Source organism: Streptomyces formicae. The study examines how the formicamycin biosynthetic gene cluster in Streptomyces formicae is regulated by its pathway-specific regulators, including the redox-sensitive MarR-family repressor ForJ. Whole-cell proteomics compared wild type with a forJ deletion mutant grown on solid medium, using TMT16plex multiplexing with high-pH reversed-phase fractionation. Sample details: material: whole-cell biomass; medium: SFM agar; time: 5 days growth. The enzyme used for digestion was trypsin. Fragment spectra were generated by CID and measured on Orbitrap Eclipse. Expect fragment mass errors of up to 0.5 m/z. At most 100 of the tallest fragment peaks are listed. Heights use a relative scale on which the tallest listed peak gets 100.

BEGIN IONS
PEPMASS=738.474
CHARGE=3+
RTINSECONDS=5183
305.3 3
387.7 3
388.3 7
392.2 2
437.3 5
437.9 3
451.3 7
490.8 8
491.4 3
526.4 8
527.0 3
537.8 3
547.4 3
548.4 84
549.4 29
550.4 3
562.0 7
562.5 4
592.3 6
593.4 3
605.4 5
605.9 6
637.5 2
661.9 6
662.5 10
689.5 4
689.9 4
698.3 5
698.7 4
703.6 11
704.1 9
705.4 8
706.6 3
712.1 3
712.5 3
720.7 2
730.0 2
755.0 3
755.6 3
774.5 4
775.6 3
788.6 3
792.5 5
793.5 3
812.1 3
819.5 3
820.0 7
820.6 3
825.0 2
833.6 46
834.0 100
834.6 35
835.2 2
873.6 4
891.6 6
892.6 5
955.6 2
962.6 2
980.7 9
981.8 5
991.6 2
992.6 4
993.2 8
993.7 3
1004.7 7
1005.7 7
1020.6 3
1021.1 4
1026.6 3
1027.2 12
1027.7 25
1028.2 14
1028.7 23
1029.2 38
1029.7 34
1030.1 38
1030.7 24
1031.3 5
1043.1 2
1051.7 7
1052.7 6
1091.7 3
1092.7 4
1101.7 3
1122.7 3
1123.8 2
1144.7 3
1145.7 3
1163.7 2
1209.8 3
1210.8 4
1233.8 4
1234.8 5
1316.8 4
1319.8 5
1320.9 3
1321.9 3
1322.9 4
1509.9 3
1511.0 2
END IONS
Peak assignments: 392.2 (b1), 548.4 (y2), 549.4 (y2 13C), 592.3 (b3), 705.4 (b4), 706.6 (b4 13C), 755.0 (y9(2+)), 774.5 (b5-18), 792.5 (b5), 793.5 (b5 13C), 833.6 (b11(2+)), 891.6 (b6), 892.6 (b6 13C), 980.7 (y3), 981.8 (y3 13C), 1004.7 (b7), 1051.7 (y4), 1091.7 (b8), 1122.7 (y5), 1123.8 (y5 13C), 1209.8 (y6), 1233.8 (b10), 1322.9 (y7)
Best match: [TMTpro]-SSLISVLSAAK[TMTpro]PK[TMTpro]
Chance of being right: 99%
Mods: a TMTpro tag on the N-terminus, a TMTpro tag on K11 and a TMTpro tag on K13
Matched intensity: 29%
Neutral mass: 2212.400 Da